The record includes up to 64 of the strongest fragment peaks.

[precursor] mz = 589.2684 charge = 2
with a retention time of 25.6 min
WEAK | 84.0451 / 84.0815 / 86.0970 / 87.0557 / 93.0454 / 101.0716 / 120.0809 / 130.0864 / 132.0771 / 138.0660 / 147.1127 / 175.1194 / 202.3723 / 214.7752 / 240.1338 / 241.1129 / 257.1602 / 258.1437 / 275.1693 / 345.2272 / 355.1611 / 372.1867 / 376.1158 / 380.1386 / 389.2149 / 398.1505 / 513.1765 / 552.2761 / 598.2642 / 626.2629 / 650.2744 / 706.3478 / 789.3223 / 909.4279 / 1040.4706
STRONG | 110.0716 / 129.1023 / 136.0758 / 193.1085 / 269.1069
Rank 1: HMEDIYNQK, 99%
PTMs: none; Molecular formula: C50H76N14O17S; Calculated monoisotopic mass: 1176.5234 Da; Mass error: -0.9 ppm; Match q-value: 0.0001; Residues the ladder does not order: none
Annotated peaks:
imm(E-18) 84.0451
imm(K-17) 84.0815
imm(L/I) 86.0970
imm(N) 87.0557
imm(Q) 101.0716
imm(H) 110.0716
y1-18 129.1023
y1-17 130.0864
imm(Y) 136.0758
y1 147.1127
a2 241.1129
y2-18 257.1602
y2-17 258.1437
b2 269.1069
y2 275.1693
y3-17 372.1867
int MED 376.1158
b3-18 380.1386
y3 389.2149
b3 398.1505
b4 513.1765
y4 552.2761
a5 598.2642
b5 626.2629
b6 789.3223
y7 909.4279
y8 1040.4706

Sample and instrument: Biological source: Dreissena polymorpha. Digested with trypsin. Data were collected on Q Exactive HF.